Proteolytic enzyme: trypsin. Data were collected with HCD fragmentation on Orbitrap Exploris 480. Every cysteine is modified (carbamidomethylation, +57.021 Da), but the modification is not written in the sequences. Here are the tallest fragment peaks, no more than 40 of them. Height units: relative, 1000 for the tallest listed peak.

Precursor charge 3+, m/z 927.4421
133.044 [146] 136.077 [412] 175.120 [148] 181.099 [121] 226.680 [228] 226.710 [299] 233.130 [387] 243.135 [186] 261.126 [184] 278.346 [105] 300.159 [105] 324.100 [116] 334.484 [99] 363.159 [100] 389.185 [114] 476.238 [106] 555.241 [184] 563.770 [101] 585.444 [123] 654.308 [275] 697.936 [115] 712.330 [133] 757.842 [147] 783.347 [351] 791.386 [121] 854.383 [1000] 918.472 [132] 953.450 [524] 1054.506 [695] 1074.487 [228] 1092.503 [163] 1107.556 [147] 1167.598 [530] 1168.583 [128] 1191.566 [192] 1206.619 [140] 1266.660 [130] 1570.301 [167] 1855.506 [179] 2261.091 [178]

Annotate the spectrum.
175.120: y1 +R
555.241: y4 +CGY
654.308: y5 +V
783.347: y6 +E
854.383: y7 +A
953.450: y8 +V
1054.506: y9 +T
1167.598: y10 +L
1266.660: y11 +V
243.135: b2 +LE
300.159: b3 +G
1092.503: b10
1191.566: b11 +V
757.842: b13 2+ +YC
1074.487: b10-H2O
133.044: Imm-C(cam)
136.077: Imm-Y

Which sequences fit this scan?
{"LEGVDPEHQSVYCVLTVAEVCGYR": "confident, 99%"}

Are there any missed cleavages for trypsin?
No missed cleavages.